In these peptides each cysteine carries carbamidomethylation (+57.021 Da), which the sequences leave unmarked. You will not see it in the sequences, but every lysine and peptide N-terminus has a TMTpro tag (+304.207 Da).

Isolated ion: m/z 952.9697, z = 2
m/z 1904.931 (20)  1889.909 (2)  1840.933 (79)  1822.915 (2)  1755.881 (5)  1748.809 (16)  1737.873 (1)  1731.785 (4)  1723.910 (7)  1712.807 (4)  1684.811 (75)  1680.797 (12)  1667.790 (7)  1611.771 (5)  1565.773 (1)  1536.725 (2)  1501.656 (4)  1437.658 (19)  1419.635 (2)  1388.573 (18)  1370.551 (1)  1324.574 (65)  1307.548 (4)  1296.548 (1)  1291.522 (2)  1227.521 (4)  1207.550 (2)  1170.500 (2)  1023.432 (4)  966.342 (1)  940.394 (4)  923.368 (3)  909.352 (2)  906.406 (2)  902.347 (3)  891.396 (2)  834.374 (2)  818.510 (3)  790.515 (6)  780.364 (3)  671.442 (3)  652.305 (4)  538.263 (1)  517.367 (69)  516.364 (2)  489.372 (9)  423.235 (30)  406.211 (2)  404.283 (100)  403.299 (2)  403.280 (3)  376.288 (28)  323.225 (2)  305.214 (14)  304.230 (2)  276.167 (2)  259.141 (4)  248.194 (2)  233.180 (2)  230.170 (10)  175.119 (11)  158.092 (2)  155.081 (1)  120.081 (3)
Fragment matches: 175.12 = y1 +R, 276.17 = y2 +T, 423.24 = y3 +F, 538.26 = y4 +D, 652.31 = y6 +GG, 780.36 = y7 +Q, 940.39 = y8 +C, 1291.52 = y11 +GFM[Oxidation], 1388.57 = y12 +P, 1501.66 = y13 +I, 404.28 = b1 +V, 517.37 = b2 +I, 671.44 = b4 +PG, 818.51 = b5 +F, 158.09 = y1-NH3, 259.14 = y2-NH3, 406.21 = y3-NH3, 923.37 = y8-NH3, 1023.43 = y9-CH4SO, 1170.50 = y10-CH4SO, 1227.52 = y11-CH4SO, 1324.57 = y12-CH4SO, 1370.55 = y12-H2O, 1437.66 = y13-CH4SO, 1565.77 = b12-CH4SO, 1611.77 = b12-H2O, 1712.81 = b13-H2O, 376.29 = a1, 489.37 = a2, 790.52 = a5, 1904.93 = prec, 155.08 = int(PG), 120.08 = immonium F, 305.21 = tag ion
Candidate peptides:
1. VIPGFM[Oxidation]CQGGDFTR	0.99
Modifications: oxidation on M6
Elemental formula: C77[13C]7H130N20[15N]2O24S2
Calculated mass: 1903.9245 Da
Intensity explained: 64%
Cleavages seen: 12 of 13
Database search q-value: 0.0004
From protein: Peptidyl-prolyl cis-trans isomerase (PPIA, A0A9F2QTF1)
Location: 56-69
Observed mass: 1903.925 Da
Order taken from the database: none

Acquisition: organism=Python bivittatus. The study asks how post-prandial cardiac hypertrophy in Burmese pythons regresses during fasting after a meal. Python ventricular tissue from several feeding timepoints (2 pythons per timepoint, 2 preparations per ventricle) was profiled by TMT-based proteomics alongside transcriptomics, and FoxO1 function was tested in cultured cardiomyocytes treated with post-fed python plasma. Recorded for this sample: material: heart ventricle tissue; mixed: pooled feeding timepoints (TMT multiplex). The protease used was trypsin. MS instrument: Q Exactive HF-X. Fragments with a clear isotope pattern were recalculated as singly charged ions.